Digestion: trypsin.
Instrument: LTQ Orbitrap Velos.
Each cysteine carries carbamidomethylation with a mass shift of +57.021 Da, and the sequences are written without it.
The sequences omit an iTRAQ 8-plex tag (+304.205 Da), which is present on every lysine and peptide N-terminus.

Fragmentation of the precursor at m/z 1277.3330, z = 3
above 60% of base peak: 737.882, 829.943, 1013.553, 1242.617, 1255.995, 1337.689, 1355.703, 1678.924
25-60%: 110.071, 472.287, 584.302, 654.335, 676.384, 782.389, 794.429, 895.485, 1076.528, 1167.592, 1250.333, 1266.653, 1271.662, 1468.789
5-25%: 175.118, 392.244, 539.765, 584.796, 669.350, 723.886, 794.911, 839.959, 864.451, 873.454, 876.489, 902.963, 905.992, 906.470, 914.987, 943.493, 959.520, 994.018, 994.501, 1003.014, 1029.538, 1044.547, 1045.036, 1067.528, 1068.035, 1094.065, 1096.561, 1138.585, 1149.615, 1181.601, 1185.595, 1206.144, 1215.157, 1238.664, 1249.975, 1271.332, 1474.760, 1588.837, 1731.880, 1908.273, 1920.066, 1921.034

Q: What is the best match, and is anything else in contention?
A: SFDQISNAVAHIASTGTM(+15.99)PIILGGDHSIGFPTVR, 0.99

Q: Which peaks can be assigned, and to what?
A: y1 175.118, y4 472.287, y6 676.384, y8 876.489, y9 1013.553, y11 1185.595, y12 1242.617, y13 1355.703, y14 1468.789, y16 1678.924, y16++ 839.959, y31++ 1588.837, b1 392.244, b3 654.335, b4 782.389, b5 895.485, b7 1096.561, b8 1167.592, b9 1266.653, b10 1337.689, b11 1474.760, b11++ 737.882, b12++ 794.429, b13++ 829.943, b14++ 873.454, b17++ 1003.014, b18++ 1076.528, b20++ 1181.601, y11-H2O++ 584.302, y11-NH3++ 584.796, y13-H2O++ 669.350, b14-H2O++ 864.451, b15-H2O++ 914.987, b16-H2O++ 943.493, b17-H2O++ 994.018, b17-NH3++ 994.501, b18-H2O++ 1067.528, b18-NH3++ 1068.035, a9 1238.664, parent-CH4SO+++ 1255.995, parent-H2O+++ 1271.332, parent-NH3+++ 1271.662, immonium H 110.071